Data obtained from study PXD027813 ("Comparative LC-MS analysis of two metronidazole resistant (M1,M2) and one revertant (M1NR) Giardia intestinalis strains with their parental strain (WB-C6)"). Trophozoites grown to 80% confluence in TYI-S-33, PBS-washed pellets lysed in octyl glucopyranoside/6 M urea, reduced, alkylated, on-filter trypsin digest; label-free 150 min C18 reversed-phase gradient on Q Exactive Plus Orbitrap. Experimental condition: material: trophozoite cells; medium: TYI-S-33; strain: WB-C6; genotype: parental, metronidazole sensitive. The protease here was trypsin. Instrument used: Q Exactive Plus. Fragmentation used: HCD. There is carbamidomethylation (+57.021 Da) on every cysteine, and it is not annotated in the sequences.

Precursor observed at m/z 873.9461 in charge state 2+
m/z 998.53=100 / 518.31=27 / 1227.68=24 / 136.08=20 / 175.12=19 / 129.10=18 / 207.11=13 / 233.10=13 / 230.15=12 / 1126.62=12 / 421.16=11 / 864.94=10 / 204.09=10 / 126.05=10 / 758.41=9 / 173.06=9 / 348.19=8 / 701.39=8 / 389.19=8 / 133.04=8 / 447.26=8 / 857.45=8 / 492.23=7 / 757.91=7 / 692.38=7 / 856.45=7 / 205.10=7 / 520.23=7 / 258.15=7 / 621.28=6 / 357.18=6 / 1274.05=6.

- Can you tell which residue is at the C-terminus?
  Arginine, symbol R.

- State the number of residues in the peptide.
  Length: 17 residues.

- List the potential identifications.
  {"TMMGVTKPAESAPGTIR": 0.99}

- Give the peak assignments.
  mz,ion
998.53,y10
1227.68,y12
175.12,y1
233.10,b2
230.15,int(TK)
1126.62,y11
421.16,b4
864.94,precursor-H2O++
758.41,y15++ 13C
701.39,y7
389.19,int(MGVT)
492.23,a5
757.91,y15++
692.38,y14++
205.10,a2
520.23,b5
258.15,int(GVT)
621.28,b6

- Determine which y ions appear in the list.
  y1, y7, y10, y11, y12, y14 and y15.

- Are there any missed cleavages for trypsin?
  No.

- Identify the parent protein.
  nucleoside-diphosphate kinase (GL50803_0011301, A8BMG9, Giardia intestinalis), residues 88 to 104.

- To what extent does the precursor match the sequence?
  The calculated m/z is 873.9475, so the error is -1.6 ppm.